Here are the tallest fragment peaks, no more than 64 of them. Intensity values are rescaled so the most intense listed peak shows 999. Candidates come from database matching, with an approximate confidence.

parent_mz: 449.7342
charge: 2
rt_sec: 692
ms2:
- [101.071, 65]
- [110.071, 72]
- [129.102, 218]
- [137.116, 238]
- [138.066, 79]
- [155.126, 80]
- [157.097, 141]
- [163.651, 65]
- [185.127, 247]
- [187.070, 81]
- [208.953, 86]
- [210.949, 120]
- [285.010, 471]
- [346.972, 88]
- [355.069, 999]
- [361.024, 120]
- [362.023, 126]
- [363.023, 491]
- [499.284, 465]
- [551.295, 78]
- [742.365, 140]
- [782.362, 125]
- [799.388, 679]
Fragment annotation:
185.127,y1 +R[Label:13C(6)15N(4)]
499.284,y4 +SLN
742.365,y6 +NE
799.388,y7 +G
157.097,b2 +VG
782.362,y7-NH3
129.102,a2
Candidate: VGNESLNR[Label:13C(6)15N(4)]
How sure: 0.99
Mods: a heavy SILAC label on R8
Mass error: -0.6 ppm
Backbone bonds with an ion: 4 of 7
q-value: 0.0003
Source protein: DNA-directed RNA polymerase I subunit RPA49 (POLR1E, Q9GZS1)
Location: 159-166
Observed mass: 897.454 Da
Residues whose order the peaks leave open: N3-E4, S5-N7

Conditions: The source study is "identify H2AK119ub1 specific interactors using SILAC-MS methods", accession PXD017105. Sample source (organism): Homo sapiens. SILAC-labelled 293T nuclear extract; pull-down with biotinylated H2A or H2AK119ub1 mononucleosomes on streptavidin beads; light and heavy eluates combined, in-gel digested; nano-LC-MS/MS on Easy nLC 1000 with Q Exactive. Recorded for this sample: strain: HEK293T; material: nuclear extract pull-down; extract: mononucleosome pull-down, in-gel digest; bait: H2AK119ub1 mononucleosome and unmodified H2A mononucleosome mixed. The digesting enzyme was trypsin. The instrument was Q Exactive, and the fragmentation method was HCD.